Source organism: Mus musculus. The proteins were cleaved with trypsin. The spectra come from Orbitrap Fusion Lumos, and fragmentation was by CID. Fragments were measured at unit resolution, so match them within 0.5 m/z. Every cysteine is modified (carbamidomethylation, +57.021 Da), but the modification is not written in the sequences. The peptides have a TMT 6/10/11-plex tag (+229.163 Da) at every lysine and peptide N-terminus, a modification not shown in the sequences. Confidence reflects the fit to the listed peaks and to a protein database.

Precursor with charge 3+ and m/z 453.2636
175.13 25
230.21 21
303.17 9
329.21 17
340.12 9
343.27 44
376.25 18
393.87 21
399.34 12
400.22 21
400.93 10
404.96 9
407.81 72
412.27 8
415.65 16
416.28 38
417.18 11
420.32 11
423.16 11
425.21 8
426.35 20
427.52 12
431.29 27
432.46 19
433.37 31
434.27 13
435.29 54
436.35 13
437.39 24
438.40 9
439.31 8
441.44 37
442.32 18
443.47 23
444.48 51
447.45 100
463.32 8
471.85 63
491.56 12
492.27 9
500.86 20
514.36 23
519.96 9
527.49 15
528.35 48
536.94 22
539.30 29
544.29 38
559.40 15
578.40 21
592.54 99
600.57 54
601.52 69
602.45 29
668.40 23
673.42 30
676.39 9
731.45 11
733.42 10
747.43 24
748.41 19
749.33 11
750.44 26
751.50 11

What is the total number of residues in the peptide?
9 amino acid residues.

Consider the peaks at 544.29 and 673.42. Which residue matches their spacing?
A gap of 129.13 fits glutamate (E), residue mass 129.04.

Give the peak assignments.
| m/z | ion |
|---|---|
| 175.13 | y1 |
| 303.17 | y2 |
| 343.27 | b4^2+ |
| 407.81 | b5^2+ |
| 416.28 | y3 |
| 417.18 | y3 isotope |
| 447.45 | precursor-H2O^3+ |
| 471.85 | b6^2+ |
| 528.35 | a3 or b7^2+ |
| 544.29 | y4 |
| 592.54 | b8^2+ |
| 673.42 | y5 |

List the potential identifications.
#1 RGLEEQLQR (good)

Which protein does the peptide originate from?
Rootletin (Crocc, Q8CJ40), residues 565 to 573.